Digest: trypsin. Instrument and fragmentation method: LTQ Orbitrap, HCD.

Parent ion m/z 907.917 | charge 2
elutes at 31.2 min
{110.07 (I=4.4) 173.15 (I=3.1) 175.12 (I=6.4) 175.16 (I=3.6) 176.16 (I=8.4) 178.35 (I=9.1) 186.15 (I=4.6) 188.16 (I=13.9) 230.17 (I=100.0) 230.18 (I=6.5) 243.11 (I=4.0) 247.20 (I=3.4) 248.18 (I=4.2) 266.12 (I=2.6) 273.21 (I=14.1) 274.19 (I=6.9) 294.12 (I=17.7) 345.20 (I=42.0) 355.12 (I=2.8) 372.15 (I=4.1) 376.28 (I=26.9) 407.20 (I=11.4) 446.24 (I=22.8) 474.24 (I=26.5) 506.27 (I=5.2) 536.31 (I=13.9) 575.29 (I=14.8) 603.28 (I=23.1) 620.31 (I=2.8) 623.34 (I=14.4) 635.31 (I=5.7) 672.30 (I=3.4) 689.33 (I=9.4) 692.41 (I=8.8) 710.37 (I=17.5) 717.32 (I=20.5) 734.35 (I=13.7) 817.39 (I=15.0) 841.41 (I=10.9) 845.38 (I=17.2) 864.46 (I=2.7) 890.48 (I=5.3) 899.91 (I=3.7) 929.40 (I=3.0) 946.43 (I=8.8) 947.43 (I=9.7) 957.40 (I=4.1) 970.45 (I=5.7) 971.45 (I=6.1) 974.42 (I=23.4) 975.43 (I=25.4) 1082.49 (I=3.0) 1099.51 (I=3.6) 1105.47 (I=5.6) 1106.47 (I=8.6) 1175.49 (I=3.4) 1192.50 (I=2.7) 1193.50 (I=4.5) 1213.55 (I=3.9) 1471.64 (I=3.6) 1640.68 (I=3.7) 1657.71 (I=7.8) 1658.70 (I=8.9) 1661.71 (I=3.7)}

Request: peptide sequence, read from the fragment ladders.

The precursor at m/z 907.917 with charge 2+ has a neutral mass of 1813.819 Da.

The y-ion series, read from the C-terminus, with a start of 19.018 (water plus a proton):
y1 376.28: +357.26 = K(+229.16)
y2 536.31: +160.03 = C(+57.02)
y3 623.34: +87.03 = S
y4 710.37: +87.03 = S
y5 841.41: +131.04 = M
y6 970.45: +129.04 = E
Delta (MH+ - last y): 844.38 = an unassigned stretch

Series: b; read from: N-terminus; start: a proton (1.007):
b1 345.20: +344.19 = D with the terminal +229.16
b2 474.24: +129.04 = E
b3 603.28: +129.04 = E
b4 717.32: +114.04 = N
b5 845.38: +128.06 = Q
b6 974.42: +129.04 = E
b7 1105.47: +131.05 = M
b8 1192.50: +87.03 = S
From the last b ion to the whole peptide (MH+ - H2O): 604.32 = an unassigned stretch

Peptide match (tmt)-DEENQEMSSC(cam)K(tmt); calc. mass 1813.823 Da.

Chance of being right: 0.99
Peak annotations: cleaved tag (230.17); NQ internal (243.11); b1 (345.20); ENQ internal (372.15); y1 (376.28); a2 (446.24); b2 (474.24); y2 (536.31); a3 (575.29); b3 (603.28); y3 (623.34); a4 (689.33); y4 (710.37); b4 (717.32); a5 (817.39); y5 (841.41); b5 (845.38); a6 (946.43); a6 M+1 (947.43); b6-NH3 (957.40); y6 (970.45); y6 M+1 (971.45); b6 (974.42); b6 M+1 (975.43); b7 (1105.47); b8 (1192.50)